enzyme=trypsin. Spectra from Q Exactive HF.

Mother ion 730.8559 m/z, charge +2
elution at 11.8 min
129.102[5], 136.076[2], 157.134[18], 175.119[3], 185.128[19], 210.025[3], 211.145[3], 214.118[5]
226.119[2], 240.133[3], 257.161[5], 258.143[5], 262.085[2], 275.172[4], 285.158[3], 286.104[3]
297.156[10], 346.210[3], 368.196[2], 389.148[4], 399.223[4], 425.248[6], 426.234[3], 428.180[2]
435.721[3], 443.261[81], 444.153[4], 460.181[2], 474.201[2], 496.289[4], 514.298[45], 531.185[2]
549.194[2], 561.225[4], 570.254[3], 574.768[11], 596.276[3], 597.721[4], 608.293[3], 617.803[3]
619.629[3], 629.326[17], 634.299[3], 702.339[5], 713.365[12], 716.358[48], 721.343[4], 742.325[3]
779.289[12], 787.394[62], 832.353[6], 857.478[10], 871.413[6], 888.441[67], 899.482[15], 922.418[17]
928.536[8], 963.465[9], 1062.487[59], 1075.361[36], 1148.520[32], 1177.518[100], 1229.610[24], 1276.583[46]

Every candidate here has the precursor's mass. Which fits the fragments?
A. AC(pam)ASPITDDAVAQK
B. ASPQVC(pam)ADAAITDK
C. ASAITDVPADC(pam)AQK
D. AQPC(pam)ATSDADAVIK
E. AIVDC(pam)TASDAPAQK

E fits best.

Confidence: high, 90%
Ion assignments: 129.102 -> y_1-H2O | 157.134 -> a_2 | 185.128 -> b_2 | 240.133 -> APA internal | 257.161 -> y_2-H2O | 258.143 -> y_2-NH3 | 275.172 -> y_2 | 297.156 -> PAQ internal | 346.210 -> y_3 | 368.196 -> APAQ internal | 389.148 -> VDC(pam) internal | 399.223 -> b_4 | 425.248 -> y_4-H2O | 426.234 -> y_4-NH3 | 435.721 -> y_9-H2O++ | 443.261 -> y_4 | 514.298 -> y_5 | 629.326 -> y_6 | 716.358 -> y_7 | 787.394 -> y_8 | 871.413 -> y_9-NH3 | 888.441 -> y_9 | 1062.487 -> y_10 | 1177.518 -> y_11 | 1276.583 -> y_12